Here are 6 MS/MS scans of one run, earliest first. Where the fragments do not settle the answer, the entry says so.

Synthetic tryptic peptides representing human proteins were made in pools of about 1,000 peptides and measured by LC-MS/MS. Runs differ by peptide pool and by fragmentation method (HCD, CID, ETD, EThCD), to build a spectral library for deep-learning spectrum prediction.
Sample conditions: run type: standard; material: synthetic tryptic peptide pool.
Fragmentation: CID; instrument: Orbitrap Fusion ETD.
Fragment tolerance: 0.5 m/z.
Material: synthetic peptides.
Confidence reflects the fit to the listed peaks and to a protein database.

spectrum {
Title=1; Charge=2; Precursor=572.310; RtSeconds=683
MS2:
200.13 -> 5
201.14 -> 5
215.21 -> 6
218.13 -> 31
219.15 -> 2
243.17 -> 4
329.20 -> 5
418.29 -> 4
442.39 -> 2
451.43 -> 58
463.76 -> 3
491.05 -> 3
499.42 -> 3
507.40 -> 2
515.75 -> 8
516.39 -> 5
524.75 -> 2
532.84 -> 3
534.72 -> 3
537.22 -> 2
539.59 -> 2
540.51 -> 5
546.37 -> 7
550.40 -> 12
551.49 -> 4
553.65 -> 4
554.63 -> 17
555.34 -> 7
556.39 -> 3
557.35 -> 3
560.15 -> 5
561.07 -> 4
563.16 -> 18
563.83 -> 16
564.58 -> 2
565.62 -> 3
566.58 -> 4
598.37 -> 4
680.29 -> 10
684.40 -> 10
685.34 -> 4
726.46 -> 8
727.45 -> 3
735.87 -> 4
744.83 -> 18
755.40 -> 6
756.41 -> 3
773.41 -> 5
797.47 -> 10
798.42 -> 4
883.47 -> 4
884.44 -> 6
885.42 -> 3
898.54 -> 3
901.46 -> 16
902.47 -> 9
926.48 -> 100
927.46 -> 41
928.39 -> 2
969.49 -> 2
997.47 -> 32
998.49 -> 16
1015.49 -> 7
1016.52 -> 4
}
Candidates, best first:
1. LEGAARGAAEAK 99%
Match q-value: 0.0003
Assignments: b10 = 926.48 | y10++ = 451.43 | b10 13C = 927.46 | b11 = 997.47 | y2 = 218.13 | precursor-H2O++ = 563.16 | b11 13C = 998.49 | y10 = 901.46 | b9 = 797.47 | y7-H2O = 684.40 | y10 13C = 902.47 | y11++ = 515.75 | b8 = 726.46 | y6 = 546.37 | y10-NH3 = 884.44 | a2 = 215.21 | y8-H2O = 755.40 | y2-NH3 = 201.14 | y2-H2O = 200.13 | y3-H2O = 329.20 | y8 = 773.41 | b2 = 243.17 | y10-H2O = 883.47 | y4 = 418.29 | b6 = 598.37 | b9 13C = 798.42 | b8 13C = 727.45 | y10-NH3 13C = 885.42 | a11 = 969.49

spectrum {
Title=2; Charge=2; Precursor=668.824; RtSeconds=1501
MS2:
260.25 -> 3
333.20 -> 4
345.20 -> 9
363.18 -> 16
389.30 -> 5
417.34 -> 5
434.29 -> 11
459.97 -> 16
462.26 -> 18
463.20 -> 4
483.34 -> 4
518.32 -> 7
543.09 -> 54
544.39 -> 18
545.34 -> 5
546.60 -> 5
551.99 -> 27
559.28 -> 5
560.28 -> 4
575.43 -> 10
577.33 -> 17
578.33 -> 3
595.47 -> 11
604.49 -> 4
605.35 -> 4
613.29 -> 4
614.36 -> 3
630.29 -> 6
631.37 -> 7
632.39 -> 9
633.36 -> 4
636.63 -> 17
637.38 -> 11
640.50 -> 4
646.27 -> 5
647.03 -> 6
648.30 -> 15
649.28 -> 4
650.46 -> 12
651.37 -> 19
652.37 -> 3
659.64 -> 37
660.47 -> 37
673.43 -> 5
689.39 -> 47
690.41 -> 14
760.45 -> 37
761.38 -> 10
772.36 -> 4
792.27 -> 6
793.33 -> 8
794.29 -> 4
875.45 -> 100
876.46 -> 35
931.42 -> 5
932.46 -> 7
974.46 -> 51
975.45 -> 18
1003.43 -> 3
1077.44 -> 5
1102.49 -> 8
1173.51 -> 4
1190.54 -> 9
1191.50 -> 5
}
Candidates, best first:
1. FSQVDAGNEELK 99%
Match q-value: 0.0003
Assignments: y8 = 875.45 | y9 = 974.46 | y6 = 689.39 | precursor-H2O++ = 659.64 | y7 = 760.45 | y8 13C = 876.46 | y10++ = 551.99 | b4 = 462.26 | y9 13C = 975.45 | b5 = 577.33 | b3 = 363.18 | b6 = 648.30 | y6 13C = 690.41 | y11++ = 595.47 | a4 = 434.29 | y7 13C = 761.38 | b3-H2O = 345.20 | y5 = 632.39 | b11 = 1190.54 | y10 = 1102.49 | y4 = 518.32 | b6-NH3 = 631.37 | b6-H2O = 630.29 | b10 = 1077.44 | b11 13C = 1191.50 | y3 = 389.30 | b5-H2O = 559.28 | b9-NH3 = 931.42 | b6 13C = 649.28 | b4 13C = 463.20 | b11-NH3 = 1173.51 | y5 13C = 633.36 | y2 = 260.25 | b5 13C = 578.33

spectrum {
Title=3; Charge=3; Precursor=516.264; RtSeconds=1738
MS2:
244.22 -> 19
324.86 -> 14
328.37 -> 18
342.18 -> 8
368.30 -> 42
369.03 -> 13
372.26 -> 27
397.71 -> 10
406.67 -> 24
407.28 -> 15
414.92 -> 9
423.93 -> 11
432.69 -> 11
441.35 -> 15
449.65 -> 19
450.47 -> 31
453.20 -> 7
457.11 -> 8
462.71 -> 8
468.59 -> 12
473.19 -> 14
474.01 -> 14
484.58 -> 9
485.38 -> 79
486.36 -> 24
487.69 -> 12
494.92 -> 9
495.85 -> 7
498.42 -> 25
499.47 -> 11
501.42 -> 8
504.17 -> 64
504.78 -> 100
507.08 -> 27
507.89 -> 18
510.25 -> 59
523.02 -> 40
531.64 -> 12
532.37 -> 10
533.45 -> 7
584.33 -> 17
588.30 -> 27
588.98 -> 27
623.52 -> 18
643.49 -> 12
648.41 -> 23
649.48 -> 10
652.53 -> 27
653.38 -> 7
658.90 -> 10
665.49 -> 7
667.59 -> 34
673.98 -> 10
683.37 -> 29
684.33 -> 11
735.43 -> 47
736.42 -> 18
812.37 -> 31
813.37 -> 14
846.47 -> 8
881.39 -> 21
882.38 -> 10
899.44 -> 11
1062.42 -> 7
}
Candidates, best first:
1. EATGKD[Dehydrated]VESYLQPK 60%
2. EAT[Dehydrated]GKDVESYLQPK 15%
3. EATGKDVE[Dehydrated]SYLQPK 10%
4. something else 15%
The fragments leave the site open.
Assignments, assuming the first: y4 = 485.38 | precursor-H2O+++ = 510.25 | y6 = 735.43 | y6++ = 368.30 | b9++ = 450.47 | b8 = 812.37 | b7 = 683.37 | b12++ = 652.53 | b11++ = 588.30 | y3 = 372.26 | b8++ = 406.67 | y4 13C = 486.36 | y5 = 648.41 | b9-H2O = 881.39 | y2 = 244.22 | y11++ = 623.52 | y6 13C = 736.42 | b6 = 584.33 | b9-H2O++ = 441.35 | b8 13C = 813.37 | y5++ = 324.86 | b12-H2O++ = 643.49 | y7++ = 432.69 | b9 = 899.44 | b7 13C = 684.33 | b9-H2O 13C = 882.38 | y5 13C = 649.48 | y12++ = 673.98 | b7++ = 342.18 | y7-H2O = 846.47 | b10 = 1062.42

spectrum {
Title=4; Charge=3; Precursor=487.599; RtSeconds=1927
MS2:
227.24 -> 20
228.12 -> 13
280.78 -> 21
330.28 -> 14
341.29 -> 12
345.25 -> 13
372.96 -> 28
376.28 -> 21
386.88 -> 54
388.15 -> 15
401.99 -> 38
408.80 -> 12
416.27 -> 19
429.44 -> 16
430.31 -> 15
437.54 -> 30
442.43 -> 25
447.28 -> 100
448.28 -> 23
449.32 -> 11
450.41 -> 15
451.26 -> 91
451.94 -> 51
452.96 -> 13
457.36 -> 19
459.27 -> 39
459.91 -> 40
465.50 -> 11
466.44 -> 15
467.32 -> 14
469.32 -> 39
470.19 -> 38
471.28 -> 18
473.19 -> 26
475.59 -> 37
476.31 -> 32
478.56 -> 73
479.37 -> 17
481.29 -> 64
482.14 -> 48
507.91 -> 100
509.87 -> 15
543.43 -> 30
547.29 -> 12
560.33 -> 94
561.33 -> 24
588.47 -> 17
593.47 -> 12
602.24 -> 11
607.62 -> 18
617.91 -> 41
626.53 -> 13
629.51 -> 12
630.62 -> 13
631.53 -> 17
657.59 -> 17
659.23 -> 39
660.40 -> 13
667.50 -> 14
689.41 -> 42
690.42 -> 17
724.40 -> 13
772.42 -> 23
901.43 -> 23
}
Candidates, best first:
1. LREMELELAQTK 99%
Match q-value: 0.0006
Assignments: y4 = 447.28 | b8++ = 507.91 | y5 = 560.33 | b7++ = 451.26 | b6++ = 386.88 | y6 = 689.41 | b5 = 659.23 | y7++ = 401.99 | b9++ = 543.43 | y5 13C = 561.33 | b7 = 901.43 | b6 = 772.42 | y4 13C = 448.28 | y5++ = 280.78 | y3 = 376.28 | b10++ = 607.62 | y6 13C = 690.42 | y8++ = 466.44 | b5++ = 330.28 | y6++ = 345.25 | b5 13C = 660.40

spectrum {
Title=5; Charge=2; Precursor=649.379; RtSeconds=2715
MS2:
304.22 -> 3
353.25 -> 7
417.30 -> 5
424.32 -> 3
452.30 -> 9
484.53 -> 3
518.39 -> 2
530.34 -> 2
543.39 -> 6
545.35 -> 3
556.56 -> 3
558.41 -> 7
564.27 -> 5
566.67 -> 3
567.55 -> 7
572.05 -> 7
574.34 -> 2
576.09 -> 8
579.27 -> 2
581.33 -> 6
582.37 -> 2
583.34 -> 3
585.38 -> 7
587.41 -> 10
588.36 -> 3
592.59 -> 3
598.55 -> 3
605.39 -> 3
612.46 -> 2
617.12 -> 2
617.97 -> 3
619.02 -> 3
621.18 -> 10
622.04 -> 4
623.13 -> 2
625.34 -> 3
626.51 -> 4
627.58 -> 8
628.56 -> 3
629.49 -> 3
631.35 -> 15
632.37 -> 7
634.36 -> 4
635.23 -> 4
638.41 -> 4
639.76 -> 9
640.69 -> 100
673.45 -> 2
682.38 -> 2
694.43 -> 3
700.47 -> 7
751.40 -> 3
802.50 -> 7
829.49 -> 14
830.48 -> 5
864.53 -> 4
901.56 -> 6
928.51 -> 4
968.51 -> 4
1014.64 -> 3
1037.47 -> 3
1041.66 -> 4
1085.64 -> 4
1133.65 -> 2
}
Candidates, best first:
1. QQLVELGLLRE 99%
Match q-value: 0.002
Assignments: precursor-H2O++ = 640.69 | y7 = 829.49 | y5 = 587.41 | b4-NH3 = 452.30 | b10++ = 576.09 | y6 = 700.47 | b3-NH3 = 353.25 | b5-NH3 = 581.33 | y7 13C = 830.48 | y3 = 417.30 | b8-NH3 = 864.53 | y8 = 928.51 | y9 = 1041.66 | b7-NH3 = 751.40 | y2 = 304.22 | b6-NH3 = 694.43 | y5 13C = 588.36 | b5-NH3 13C = 582.37 | y6-H2O = 682.38 | y4 = 530.34 | b10-NH3 = 1133.65

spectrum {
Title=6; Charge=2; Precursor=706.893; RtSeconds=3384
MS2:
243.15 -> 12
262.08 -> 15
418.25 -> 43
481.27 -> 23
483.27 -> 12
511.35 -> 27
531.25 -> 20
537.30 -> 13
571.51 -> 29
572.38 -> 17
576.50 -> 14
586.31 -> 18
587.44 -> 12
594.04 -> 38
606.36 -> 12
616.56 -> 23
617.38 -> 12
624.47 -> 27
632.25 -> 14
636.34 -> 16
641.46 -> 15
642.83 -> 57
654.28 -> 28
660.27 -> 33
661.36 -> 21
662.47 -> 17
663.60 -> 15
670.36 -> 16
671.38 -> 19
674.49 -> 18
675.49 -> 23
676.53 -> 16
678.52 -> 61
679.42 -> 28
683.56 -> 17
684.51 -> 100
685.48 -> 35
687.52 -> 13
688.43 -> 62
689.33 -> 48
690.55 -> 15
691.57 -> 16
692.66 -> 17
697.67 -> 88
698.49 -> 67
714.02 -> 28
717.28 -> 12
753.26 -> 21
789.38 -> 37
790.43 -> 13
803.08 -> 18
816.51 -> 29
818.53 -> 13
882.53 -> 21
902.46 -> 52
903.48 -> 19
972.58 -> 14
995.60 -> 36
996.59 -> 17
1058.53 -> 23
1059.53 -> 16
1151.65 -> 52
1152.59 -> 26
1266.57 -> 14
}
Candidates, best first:
1. AGLLGVLEELRDQ 99%
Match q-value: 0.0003
Assignments: precursor-H2O++ = 697.67 | y11++ = 642.83 | y7 = 902.46 | b11 = 1151.65 | y3 = 418.25 | y6 = 789.38 | b10 = 995.60 | y5 = 660.27 | b7 = 624.47 | b6 = 511.35 | b11 13C = 1152.59 | y9 = 1058.53 | b9 = 882.53 | y4 = 531.25 | y12++ = 671.38 | y7 13C = 903.48 | y10++ = 586.31 | b10 13C = 996.59 | y9 13C = 1059.53 | y2 = 262.08 | b11++ = 576.50 | y6 13C = 790.43 | b7-H2O = 606.36